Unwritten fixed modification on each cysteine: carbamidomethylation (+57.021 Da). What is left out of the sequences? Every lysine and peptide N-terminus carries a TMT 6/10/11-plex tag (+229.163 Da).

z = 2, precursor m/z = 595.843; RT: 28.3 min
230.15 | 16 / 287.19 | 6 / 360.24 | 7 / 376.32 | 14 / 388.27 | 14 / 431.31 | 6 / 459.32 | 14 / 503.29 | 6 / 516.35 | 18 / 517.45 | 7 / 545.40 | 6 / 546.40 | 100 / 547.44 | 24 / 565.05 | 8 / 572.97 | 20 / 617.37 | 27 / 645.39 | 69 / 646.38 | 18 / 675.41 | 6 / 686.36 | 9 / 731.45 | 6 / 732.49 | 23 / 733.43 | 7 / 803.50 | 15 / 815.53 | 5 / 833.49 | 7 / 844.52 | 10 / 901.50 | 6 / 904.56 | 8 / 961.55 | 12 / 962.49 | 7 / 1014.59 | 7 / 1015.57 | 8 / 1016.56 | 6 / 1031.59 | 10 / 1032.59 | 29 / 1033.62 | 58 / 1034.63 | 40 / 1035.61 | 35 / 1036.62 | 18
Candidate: SAASVSVAGGR
Certainty: 70%
Other contenders: n/a
Ions assigned: y4 (360.24) | y5^2 +V (230.15) | y7 +VS (645.39) | y9 +AS (803.50) | b2 +SA (388.27) | b10 (1016.56) | a3 (431.31) | y5 or b3 (459.32) | y6 or b4 (546.40) | y8 or b6 (732.49) | y7 iso1 (646.38)

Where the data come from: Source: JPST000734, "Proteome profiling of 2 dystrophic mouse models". The sample was sourced from Mus musculus. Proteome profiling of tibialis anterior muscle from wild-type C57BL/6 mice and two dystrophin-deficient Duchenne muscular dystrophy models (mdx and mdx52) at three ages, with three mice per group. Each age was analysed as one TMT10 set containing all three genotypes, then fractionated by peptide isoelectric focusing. Sample details: strain: C57BL/6 background; material: tibialis anterior muscle; health: mixed: healthy and Duchenne muscular dystrophy models; time: 80 weeks of age; multiplexed genotypes: wild type, mdx, mdx52 (3 mice each). Enzyme: trypsin. Instrument: Q Exactive; fragmentation: CID. Fragments were measured at unit resolution, so match them within 0.5 m/z.